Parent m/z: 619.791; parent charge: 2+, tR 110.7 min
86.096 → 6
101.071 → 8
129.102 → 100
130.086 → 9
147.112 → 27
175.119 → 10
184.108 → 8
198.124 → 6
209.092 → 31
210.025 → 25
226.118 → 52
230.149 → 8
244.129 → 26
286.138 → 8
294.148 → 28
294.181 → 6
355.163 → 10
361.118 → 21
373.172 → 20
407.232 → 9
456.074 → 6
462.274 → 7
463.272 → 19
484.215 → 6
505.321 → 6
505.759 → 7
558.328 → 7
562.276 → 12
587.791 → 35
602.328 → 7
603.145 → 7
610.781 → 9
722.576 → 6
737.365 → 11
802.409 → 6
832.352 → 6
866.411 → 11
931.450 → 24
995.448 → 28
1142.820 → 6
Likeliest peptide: DKEEAC[+57.0215]VLM[+15.9949]K (99%)
PTMs: carbamidomethylation on C6 and oxidation on M9
Molecular formula: C50H87N13O19S2
Intensity explained: 72%
Protein: Carbamoyl phosphate synthase large chain (carB, O25577)
Protein positions: 968-977
Order not fixed by the main ion series: A5-V7
Peak assignments:
* 86.096 = imm. L/I
* 129.102 = y1-H2O
* 130.086 = y1-NH3
* 147.112 = y1
* 226.118 = b2-H2O
* 230.149 = y2-CH4SO
* 244.129 = b2
* 294.148 = y2
* 355.163 = b3-H2O
* 361.118 = int. EAC[+57.0215]
* 373.172 = b3
* 407.232 = y3
* 562.276 = y9++
* 587.791 = precursor-CH4SO++
* 602.328 = y5-CH4SO
* 610.781 = precursor-H2O++
* 737.365 = y6
* 802.409 = y7-CH4SO
* 832.352 = b7
* 866.411 = y7
* 931.450 = y8-CH4SO
* 995.448 = y8

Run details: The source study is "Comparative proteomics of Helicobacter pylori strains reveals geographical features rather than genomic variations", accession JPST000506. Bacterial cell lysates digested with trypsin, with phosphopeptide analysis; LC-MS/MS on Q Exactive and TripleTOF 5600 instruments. Sample details: organism: Helicobacter pylori. Digestion: trypsin.